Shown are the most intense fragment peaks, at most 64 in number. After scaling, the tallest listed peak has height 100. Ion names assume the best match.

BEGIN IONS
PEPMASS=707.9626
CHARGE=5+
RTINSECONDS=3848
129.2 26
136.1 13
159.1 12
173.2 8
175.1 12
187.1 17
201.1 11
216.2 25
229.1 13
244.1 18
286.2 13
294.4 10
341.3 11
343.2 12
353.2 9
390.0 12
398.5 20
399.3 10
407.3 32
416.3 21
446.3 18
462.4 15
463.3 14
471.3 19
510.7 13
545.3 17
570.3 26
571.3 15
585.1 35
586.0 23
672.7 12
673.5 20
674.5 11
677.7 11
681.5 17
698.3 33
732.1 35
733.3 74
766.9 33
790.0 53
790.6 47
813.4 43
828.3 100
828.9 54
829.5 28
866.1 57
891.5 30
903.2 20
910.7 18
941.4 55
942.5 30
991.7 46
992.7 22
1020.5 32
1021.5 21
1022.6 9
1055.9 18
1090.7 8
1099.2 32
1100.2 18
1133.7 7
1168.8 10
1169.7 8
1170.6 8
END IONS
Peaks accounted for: 828.3 (y21+++) | 733.3 (y18+++) | 866.1 (y22+++) | 941.4 (b8) | 790.0 (y20+++) | 991.7 (y16++) | 813.4 (b7) | 732.1 (y12++) | 585.1 (b10++) | 698.3 (b6) | 1099.2 (y18++) | 407.3 (b7++) | 1020.5 (y8) | 891.5 (y7) | 942.5 (b8 M+1) | 570.3 (b5) | 1021.5 (y8 M+1) | 416.3 (y3) | 673.5 (y5) | 471.3 (b8++) | 446.3 (y7++) | 1055.9 (y17++) | 187.1 (b2) | 545.3 (y4) | 681.5 (y11++) | 136.1 (Imm-Y) | 286.2 (y2-NH3 or b5++) | 229.1 (b4++) | 159.1 (a2) | 343.2 (b3) | 175.1 (y1) | 674.5 (y5 M+1) | 1133.7 (y9)
Proposed sequence: GERLNQDQLDAVSKYQEVTNNLEFAKELQR (near certain)
PTMs: none
Calculated monoisotopic mass: 3534.7703 Da
Matched intensity: 64%
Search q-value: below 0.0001
Protein: Caprin-1 (Caprin1, Q60865)

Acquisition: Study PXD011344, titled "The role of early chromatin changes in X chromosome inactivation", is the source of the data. Sample: Mus musculus. Sample conditions: strain: TX1072 female embryonic stem cell line or derived clone; material: embryonic stem cell nuclear extract; extract: anti-FLAG immunoprecipitation, on-bead digest. Cleavage enzyme: trypsin. Data were collected with HCD fragmentation on Orbitrap Fusion. Expect fragment mass errors of up to 0.5 m/z.